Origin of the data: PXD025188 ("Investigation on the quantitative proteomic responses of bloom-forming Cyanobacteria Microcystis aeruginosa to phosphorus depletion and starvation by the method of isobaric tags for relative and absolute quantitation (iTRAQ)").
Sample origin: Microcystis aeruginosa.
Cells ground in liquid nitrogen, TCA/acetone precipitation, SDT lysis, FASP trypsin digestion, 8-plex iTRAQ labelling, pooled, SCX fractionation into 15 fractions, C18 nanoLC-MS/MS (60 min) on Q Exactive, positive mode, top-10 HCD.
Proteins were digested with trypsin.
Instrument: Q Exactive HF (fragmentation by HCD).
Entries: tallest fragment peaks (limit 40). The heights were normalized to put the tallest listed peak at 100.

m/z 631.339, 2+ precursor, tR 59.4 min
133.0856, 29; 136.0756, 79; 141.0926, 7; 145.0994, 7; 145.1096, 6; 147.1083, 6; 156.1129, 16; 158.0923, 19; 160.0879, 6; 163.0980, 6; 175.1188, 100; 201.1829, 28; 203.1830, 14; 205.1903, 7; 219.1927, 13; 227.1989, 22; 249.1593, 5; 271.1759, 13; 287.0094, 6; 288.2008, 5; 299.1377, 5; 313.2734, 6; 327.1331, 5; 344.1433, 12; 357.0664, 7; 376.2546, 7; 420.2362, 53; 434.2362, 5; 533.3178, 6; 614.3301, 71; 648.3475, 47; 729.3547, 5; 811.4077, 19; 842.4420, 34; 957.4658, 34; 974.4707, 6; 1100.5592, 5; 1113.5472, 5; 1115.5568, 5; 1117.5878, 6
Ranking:
1) (itraq8)-DLDYYLR (confidence 99%)
Elemental formula: C51[13C]7H88N13[15N]O17; Theoretical neutral mass: 1260.6657 Da; Cleavages seen: 6 of 6; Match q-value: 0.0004; Protein match: Allophycocyanin beta subunit (apcB, B0JRU8); Location: 84-90; Taxon: Microcystis aeruginosa; Residues whose order the peaks leave open: none
Fragment assignments: {"175.1188": "y1", "288.2008": "y2", "614.3301": "y4", "729.3547": "y5", "842.4420": "y6", "420.2362": "b1", "533.3178": "b2", "648.3475": "b3", "811.4077": "b4", "974.4707": "b5", "158.0923": "y1-NH3", "271.1759": "y2-NH3", "434.2362": "y3-NH3", "299.1377": "int. YY-CO", "327.1331": "int. YY", "136.0756": "imm(Y)"}